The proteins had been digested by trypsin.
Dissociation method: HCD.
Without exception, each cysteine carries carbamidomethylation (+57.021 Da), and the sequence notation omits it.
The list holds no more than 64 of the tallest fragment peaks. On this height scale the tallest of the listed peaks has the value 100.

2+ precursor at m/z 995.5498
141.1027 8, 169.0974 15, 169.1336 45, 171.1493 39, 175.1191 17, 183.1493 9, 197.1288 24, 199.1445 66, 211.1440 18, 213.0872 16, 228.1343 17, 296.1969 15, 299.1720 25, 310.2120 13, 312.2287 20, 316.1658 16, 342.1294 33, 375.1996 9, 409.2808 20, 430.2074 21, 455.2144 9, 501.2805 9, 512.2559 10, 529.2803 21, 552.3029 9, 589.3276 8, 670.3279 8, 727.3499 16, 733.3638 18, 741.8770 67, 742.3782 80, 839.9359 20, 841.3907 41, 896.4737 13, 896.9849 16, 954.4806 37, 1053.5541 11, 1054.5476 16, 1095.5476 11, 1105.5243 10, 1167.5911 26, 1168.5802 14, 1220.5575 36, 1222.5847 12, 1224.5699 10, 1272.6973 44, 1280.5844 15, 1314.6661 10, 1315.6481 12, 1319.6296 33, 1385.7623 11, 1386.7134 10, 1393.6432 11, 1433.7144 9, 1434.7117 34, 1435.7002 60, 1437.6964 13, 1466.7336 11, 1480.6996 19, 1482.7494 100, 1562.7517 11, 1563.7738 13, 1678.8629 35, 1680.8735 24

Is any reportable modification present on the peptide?
The answer is no.

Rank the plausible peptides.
{"VVLPVPAFNVINGGSHAGNK": "confident"}

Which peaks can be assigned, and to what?
670.3279 = y7 | 727.3499 = y8 | 841.3907 = y9 | 954.4806 = y10 | 1053.5541 = y11 | 1167.5911 = y12 | 1314.6661 = y13 | 1482.7494 = y15 | 741.8770 = y15++ | 1678.8629 = y17 | 839.9359 = y17++ | 896.4737 = y18++ | 199.1445 = b2 | 312.2287 = b3 | 409.2808 = b4 | 733.3638 = y15-NH3++ | 171.1493 = a2 | 310.2120 = int(VLP) | 316.1658 = int(PAF) | 430.2074 = int(PAFN) | 529.2803 = int(PAFNV) | 742.3782 = y15++ M+1
Probably mixed in: AVGAQGAPLSQNDIDFVMR, 2+, precursor 995.00. Ions: 175.1191 = y1 | 228.1343 = b3 | 299.1720 = b4 | 1224.5699 = y10 | 1434.7117 = y12 | 1437.6964 = b15